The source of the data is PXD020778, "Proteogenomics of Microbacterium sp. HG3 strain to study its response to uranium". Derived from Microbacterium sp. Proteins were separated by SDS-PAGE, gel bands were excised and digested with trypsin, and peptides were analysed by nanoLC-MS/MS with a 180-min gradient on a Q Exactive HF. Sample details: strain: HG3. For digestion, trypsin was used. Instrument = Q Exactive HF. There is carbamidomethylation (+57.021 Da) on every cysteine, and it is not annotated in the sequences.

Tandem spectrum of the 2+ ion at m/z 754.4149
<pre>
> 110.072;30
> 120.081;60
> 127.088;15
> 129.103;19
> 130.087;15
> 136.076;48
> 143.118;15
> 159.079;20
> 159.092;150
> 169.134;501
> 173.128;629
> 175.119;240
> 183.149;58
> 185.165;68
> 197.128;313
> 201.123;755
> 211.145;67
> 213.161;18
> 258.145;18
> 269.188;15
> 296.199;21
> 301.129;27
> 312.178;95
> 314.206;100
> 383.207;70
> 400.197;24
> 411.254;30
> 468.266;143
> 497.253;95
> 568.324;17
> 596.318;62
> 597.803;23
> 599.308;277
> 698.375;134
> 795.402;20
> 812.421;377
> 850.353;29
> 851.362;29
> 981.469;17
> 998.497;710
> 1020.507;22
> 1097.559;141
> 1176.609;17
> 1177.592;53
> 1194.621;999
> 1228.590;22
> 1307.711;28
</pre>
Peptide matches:
* SLLPVWNVMGVHR, firm, 99%
Molecular formula: C69H110N20O16S | Intensity explained: 93% | Bond coverage: 10 of 12 | Neutral mass: 1506.815 Da | Stretches of unproven order: S1-L2, G10-V11
Annotated peaks:
m/z 1194.621: y(10)
m/z 201.123: b(2)
m/z 998.497: y(8)
m/z 173.128: a(2)
m/z 169.134: internal-PV-CO
m/z 812.421: y(7)
m/z 197.128: internal-PV
m/z 599.308: y(5)
m/z 175.119: y(1)
m/z 159.092: W immonium
m/z 468.266: y(4)
m/z 1097.559: y(9)
m/z 698.375: y(6)
m/z 314.206: b(3)
m/z 497.253: internal-PVWN
m/z 312.178: y(2)
m/z 383.207: internal-PVW
m/z 211.145: internal-LP
m/z 596.318: internal-PVWNV
m/z 183.149: internal-LP-CO
m/z 1177.592: y(10)-NH3
m/z 411.254: b(4)
m/z 110.072: H immonium
m/z 1307.711: y(11)
m/z 301.129: internal-WN
m/z 400.197: internal-VWN
m/z 296.199: b(3)-H2O
m/z 795.402: y(7)-NH3
m/z 981.469: y(8)-NH3